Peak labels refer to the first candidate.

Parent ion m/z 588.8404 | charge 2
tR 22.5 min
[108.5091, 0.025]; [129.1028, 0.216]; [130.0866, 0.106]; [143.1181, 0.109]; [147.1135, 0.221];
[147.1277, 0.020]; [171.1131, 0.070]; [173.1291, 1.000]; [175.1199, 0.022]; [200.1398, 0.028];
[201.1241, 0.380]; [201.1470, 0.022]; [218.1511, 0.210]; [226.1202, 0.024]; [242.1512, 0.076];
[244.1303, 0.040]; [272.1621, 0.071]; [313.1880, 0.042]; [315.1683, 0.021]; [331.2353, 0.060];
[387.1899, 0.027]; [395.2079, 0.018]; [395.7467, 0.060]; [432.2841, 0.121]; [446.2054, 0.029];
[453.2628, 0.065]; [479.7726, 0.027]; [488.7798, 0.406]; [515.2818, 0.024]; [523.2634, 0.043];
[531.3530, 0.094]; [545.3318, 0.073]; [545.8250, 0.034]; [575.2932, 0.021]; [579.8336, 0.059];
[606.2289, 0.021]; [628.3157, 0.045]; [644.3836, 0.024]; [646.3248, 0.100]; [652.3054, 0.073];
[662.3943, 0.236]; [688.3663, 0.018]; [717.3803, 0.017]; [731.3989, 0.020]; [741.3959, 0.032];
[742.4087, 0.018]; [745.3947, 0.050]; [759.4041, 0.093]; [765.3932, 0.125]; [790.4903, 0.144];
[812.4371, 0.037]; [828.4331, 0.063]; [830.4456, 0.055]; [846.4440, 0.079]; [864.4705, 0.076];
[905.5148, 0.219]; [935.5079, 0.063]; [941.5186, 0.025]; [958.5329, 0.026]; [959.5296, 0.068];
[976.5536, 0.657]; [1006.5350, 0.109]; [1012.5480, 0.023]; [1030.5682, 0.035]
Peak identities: 129.1028 y1-H2O | 130.0866 y1-NH3 | 147.1135 y1 | 173.1291 a2 | 200.1398 y2-H2O | 201.1241 b2 | 218.1511 y2 | 244.1303 int(DK) | 272.1621 b3 | 315.1683 int(ADK) | 331.2353 y3 | 387.1899 b4 | 395.7467 y7++ | 432.2841 y4 | 453.2628 y8++ | 479.7726 y9-H2O++ | 488.7798 y9++ | 515.2818 b5 | 531.3530 y5 | 579.8336 precursor-H2O++ | 628.3157 b6-H2O | 644.3836 y6-H2O | 646.3248 b6 | 662.3943 y6 | 745.3947 b7 | 790.4903 y7 | 828.4331 b8-H2O | 846.4440 b8 | 905.5148 y8 | 941.5186 b9-H2O | 959.5296 b9 | 976.5536 y9 | 1012.5480 b10-H2O | 1030.5682 b10
Proposed sequence: SIADKMVTLAK
How sure: firm, 99%
PTMs: none; Elemental formula: C51H93N13O16S; Share of listed intensity explained: 78%; Bond coverage: 9 of 10; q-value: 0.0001; Observed mass: 1175.666 Da; Stretches of unproven order: S1-I2

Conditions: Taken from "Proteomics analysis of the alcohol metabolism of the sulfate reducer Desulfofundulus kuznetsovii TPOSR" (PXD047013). organism=Desulfofundulus sp. TPOSR. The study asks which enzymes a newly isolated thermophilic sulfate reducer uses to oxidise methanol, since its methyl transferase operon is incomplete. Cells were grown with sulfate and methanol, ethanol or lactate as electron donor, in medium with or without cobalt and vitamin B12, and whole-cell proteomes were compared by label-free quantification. Sample conditions: strain: TPOSR (DSM 110707); genome: GCF_011393055.1; material: cells; treatment: lactate (20 mM) as electron donor; time: mid-exponential phase. Enzyme used for proteolysis: trypsin. Fragment spectra were generated by HCD and measured on Orbitrap Exploris 480.